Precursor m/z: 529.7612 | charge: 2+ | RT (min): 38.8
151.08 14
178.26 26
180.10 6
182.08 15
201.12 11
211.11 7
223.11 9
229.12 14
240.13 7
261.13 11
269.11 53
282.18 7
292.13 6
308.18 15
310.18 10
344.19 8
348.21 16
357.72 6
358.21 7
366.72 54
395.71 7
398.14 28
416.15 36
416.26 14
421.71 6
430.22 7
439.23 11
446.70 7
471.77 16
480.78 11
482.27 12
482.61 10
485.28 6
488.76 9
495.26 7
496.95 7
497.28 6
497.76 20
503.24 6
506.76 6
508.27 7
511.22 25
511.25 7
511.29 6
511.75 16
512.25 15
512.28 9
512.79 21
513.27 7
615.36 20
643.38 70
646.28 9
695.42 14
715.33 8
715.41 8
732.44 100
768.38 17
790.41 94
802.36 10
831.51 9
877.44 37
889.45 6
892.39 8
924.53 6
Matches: no peptide assigned
Precursor neutral mass: 1057.508 Da

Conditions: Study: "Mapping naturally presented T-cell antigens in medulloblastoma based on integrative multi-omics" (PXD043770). The analysed material came from Homo sapiens. No protease digestion was performed before the peptides were measured. Which instrument and fragmentation? Orbitrap Fusion Lumos and CID.